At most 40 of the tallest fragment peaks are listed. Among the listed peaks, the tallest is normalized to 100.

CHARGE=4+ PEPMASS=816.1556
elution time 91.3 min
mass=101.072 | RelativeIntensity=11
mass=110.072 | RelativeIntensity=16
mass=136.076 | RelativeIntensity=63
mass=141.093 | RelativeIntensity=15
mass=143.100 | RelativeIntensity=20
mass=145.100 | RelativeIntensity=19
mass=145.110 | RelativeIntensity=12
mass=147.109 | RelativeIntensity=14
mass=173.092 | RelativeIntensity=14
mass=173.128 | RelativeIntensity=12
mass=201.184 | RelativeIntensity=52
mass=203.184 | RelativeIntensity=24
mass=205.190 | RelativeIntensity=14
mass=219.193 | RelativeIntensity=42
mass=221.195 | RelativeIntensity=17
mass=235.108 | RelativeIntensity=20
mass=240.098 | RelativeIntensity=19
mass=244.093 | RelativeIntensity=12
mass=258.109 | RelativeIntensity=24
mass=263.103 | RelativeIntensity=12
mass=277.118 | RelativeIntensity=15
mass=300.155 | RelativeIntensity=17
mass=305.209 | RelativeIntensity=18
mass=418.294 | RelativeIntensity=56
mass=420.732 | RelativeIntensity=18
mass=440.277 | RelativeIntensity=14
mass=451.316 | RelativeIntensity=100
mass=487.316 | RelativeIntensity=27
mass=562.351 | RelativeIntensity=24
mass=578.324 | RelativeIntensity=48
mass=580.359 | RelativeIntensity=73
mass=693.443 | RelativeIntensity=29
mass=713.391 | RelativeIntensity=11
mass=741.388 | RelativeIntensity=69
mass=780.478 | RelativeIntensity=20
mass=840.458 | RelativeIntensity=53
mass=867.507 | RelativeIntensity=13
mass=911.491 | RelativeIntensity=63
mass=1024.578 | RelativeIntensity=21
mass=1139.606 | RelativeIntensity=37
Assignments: 101.072 immonium Q; 136.076 immonium Y; 300.155 internal-ALD; 418.294 b1; 578.324 b2; 713.391 a3; 741.388 b3; 780.478 y4; 840.458 b4; 867.507 y5; 911.491 b5; 1024.578 b6; 1139.606 b7
Peptide candidates:
1. [+304.2054]-LC[+57.0215]YVALDFEQEM[+15.9949]ATAASSSSLEK[+304.2054]S	fairly confident
Calculated mass: 3260.6042 Da
Bonds covered: 9 of 23
Cleavage: one end was not made by the enzyme

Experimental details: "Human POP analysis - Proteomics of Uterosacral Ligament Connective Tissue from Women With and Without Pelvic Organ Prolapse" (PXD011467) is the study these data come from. The origin of the sample is Homo sapiens. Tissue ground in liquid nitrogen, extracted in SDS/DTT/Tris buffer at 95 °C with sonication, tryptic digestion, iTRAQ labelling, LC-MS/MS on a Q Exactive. Experimental condition: material: uterosacral ligament connective tissue. Proteins were proteolysed with trypsin. Acquisition was done on Q Exactive.